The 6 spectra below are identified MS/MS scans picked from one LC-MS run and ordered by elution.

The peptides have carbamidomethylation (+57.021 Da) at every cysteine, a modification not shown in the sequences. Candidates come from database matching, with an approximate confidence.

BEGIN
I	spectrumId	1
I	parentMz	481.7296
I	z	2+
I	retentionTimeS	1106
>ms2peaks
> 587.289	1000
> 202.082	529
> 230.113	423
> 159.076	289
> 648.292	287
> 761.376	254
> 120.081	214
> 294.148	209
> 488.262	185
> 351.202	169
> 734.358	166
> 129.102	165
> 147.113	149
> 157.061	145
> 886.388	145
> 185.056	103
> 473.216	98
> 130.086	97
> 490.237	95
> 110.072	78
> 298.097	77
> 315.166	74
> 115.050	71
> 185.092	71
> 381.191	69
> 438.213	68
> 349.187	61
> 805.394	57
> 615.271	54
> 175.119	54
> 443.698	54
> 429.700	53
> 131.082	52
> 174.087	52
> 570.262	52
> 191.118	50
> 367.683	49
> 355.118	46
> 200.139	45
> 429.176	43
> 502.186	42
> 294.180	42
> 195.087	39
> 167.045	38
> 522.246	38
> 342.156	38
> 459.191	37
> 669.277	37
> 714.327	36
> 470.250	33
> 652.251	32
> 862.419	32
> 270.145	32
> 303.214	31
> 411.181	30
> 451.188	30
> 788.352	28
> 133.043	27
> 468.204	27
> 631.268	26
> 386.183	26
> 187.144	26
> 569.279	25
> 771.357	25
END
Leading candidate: SNLCHGFK (almost certain)
Marked peaks: imm H (110.07) | imm F (120.08) | y1-H2O (129.10) | y1-NH3 (130.09) | imm C(cam) (133.04) | y1 (147.11) | a2 (174.09) | b2-NH3 (185.06) | b2 (202.08) | y2 (294.18) | b3 (315.17) | internal-HGF (342.16) | y3 (351.20) | internal-CHG (355.12) | y6^2 (381.19) | internal-LCH (411.18) | y7-NH3^2 (429.70) | y7^2 (438.21) | internal-LCHG (468.20) | y4-H2O (470.25) | prec-NH3^2 (473.22) | y4 (488.26) | internal-CHGF (502.19) | y5-NH3 (631.27) | y5 (648.29) | b6-NH3 (652.25) | b6 (669.28) | y6 (761.38)

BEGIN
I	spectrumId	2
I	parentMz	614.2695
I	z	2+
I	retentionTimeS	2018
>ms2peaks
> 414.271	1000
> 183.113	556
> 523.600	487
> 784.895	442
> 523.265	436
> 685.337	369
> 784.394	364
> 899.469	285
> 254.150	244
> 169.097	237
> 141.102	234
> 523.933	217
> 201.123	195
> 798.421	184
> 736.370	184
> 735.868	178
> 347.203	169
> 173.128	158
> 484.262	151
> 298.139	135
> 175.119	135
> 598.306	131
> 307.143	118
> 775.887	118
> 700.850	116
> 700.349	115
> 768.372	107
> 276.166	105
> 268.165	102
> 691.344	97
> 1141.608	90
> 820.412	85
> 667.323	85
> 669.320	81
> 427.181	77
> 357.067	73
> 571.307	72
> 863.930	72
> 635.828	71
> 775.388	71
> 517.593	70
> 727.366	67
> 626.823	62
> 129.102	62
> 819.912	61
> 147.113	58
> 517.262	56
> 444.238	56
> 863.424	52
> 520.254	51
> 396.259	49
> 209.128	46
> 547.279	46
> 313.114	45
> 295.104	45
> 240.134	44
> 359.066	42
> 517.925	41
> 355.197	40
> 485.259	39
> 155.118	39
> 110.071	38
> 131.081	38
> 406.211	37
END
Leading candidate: ESNETFNVCK (highly likely)
Marked peaks: y1-H2O (129.10) | y1 (147.11) | y2 (307.14) | b3-H2O (313.11) | y3 (406.21) | y4 (520.25) | y5 (667.32) | y6 (768.37)

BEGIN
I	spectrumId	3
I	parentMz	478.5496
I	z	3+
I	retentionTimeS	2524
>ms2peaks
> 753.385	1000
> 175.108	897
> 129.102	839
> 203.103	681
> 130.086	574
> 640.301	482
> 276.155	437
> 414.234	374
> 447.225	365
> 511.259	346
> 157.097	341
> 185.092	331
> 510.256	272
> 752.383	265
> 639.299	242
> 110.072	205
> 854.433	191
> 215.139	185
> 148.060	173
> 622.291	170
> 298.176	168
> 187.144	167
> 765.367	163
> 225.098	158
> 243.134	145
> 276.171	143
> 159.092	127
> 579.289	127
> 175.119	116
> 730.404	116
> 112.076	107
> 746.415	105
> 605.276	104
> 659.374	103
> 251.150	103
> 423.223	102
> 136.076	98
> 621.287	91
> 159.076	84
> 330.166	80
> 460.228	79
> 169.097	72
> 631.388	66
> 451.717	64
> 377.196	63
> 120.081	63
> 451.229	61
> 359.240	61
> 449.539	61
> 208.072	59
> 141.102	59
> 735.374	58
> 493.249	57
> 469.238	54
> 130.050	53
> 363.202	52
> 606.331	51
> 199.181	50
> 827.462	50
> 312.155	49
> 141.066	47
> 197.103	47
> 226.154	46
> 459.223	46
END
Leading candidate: SHGSYHWQFER (highly likely)
Marked peaks: imm H (110.07) | imm F (120.08) | imm Y (136.08) | imm W (159.09) | y1 (175.12) | a2 (197.10) | b2 (225.10) | y10^3 (449.54) | y3 (451.23) | y6^2 (451.72) | y4 (579.29) | y9^2 (605.28) | y5 (765.37)

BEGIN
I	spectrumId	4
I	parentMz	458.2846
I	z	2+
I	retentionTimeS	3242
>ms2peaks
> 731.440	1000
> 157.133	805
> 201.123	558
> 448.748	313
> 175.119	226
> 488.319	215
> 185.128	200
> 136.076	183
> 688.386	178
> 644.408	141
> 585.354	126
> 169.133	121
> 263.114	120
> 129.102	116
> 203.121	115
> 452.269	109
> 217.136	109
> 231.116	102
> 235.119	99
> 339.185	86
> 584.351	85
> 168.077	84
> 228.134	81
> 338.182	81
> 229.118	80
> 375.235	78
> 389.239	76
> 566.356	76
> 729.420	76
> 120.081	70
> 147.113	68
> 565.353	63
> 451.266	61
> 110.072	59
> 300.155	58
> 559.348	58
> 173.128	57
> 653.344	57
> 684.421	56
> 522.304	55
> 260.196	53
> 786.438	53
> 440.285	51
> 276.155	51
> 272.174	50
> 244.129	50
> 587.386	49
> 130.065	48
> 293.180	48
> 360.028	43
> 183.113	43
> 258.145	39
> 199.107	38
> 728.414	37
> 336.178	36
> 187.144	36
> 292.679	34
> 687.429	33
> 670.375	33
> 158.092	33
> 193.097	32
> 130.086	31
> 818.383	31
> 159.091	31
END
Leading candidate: AISGVLTVR (almost certain)
Marked peaks: a2 (157.13) | y1-NH3 (158.09) | y1 (175.12) | b2 (185.13) | internal-SGV (244.13) | internal-ISG (258.15) | y3 (375.24) | y4 (488.32) | y5 (587.39) | y6 (644.41) | y7 (731.44)

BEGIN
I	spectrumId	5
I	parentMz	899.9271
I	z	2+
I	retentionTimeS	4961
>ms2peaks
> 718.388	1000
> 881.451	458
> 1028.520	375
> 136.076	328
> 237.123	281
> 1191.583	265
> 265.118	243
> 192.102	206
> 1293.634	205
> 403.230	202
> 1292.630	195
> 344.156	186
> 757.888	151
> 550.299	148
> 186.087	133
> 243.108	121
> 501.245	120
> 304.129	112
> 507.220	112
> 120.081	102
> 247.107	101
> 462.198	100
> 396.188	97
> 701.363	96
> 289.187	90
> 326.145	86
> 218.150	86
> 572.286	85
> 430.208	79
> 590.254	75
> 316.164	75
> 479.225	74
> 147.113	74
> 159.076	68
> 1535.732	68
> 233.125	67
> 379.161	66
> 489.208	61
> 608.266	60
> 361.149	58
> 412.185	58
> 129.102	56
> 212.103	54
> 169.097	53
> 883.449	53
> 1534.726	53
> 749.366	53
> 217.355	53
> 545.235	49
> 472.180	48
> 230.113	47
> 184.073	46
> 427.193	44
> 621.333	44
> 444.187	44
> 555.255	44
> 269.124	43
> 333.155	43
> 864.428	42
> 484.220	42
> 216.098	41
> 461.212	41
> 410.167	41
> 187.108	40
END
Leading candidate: YTGGQTYFYPAFNAAK (almost certain)
Marked peaks: imm F (120.08) | y1-H2O (129.10) | imm Y (136.08) | y1 (147.11) | internal-TG (159.08) | internal-PA (169.10) | internal-GQ (186.09) | internal-QT-H2O (212.10) | internal-TGG (216.10) | y2 (218.15) | internal-QT (230.11) | a2 (237.12) | internal-GGQ (243.11) | b2-H2O (247.11) | b2 (265.12) | y3 (289.19) | b3-H2O (304.13) | internal-PAF (316.16) | internal-AFN (333.16) | internal-TGGQ (344.16) | b4-H2O (361.15) | b4 (379.16) | y4 (403.23) | internal-TYF (412.19) | internal-PAFN (430.21) | a5 (479.23) | b5-H2O (489.21) | internal-PAFNA (501.25) | b5 (507.22) | y5 (550.30) | internal-PAFNAA (572.29) | b6-H2O (590.25) | b6 (608.27) | y6 (621.33) | y7-NH3 (701.36) | y7 (718.39) | y8-NH3 (864.43) | y8 (881.45) | y9 (1028.52) | y10 (1191.58) | y11 (1292.63) | y11 iso1 (1293.63) | y14 (1534.73) | y14 iso1 (1535.73)

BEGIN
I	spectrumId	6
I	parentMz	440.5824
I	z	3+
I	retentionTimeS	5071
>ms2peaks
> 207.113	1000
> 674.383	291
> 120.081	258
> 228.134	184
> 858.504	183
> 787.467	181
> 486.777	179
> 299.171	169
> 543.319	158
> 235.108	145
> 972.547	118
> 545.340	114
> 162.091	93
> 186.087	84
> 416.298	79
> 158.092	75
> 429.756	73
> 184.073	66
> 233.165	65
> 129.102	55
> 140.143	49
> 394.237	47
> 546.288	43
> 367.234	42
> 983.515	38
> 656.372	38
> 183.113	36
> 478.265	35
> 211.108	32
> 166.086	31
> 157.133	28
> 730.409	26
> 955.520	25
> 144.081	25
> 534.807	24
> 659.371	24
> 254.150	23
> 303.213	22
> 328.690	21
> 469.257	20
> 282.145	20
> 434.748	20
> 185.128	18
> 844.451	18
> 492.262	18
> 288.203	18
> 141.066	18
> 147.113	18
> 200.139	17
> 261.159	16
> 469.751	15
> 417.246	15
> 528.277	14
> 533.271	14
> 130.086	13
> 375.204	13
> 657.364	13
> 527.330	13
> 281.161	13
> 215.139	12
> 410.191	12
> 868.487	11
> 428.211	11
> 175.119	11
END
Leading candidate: SFINALEELRK (almost certain)
Marked peaks: imm F (120.08) | y1-H2O (129.10) | y1-NH3 (130.09) | y1 (147.11) | internal-AL-CO (157.13) | internal-NA-CO (158.09) | internal-AL (185.13) | internal-NA (186.09) | y3-NH3^2 (200.14) | a2 (207.11) | internal-IN (228.13) | internal-FI-CO (233.17) | b2 (235.11) | internal-FI (261.16) | internal-INA (299.17) | y2 (303.21) | y5-H2O^2 (328.69) | internal-FIN (375.20) | y6^2 (394.24) | y3 (416.30) | internal-NALE (428.21) | y7^2 (429.76) | y8-NH3^2 (478.27) | y8^2 (486.78) | y4-H2O (527.33) | internal-EELR (528.28) | b5 (533.27) | y9-NH3^2 (534.81) | y9^2 (543.32) | y4 (545.34) | y5-H2O (656.37) | y5 (674.38) | y6 (787.47) | y7 (858.50) | y8-NH3 (955.52) | y8 (972.55)

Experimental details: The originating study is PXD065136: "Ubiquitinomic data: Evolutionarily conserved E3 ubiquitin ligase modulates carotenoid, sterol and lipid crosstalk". Sample origin: Phaffia rhodozyma. Experimental condition: strain: CBS 6938; genotype: wild type; material: cells; time: 12 h culture; extract: K-ε-GG ubiquitin remnant peptide enrichment. The peptides come from proteins digested with trypsin. The mass spectrometer used was Q Exactive HF-X, with HCD as the fragmentation method.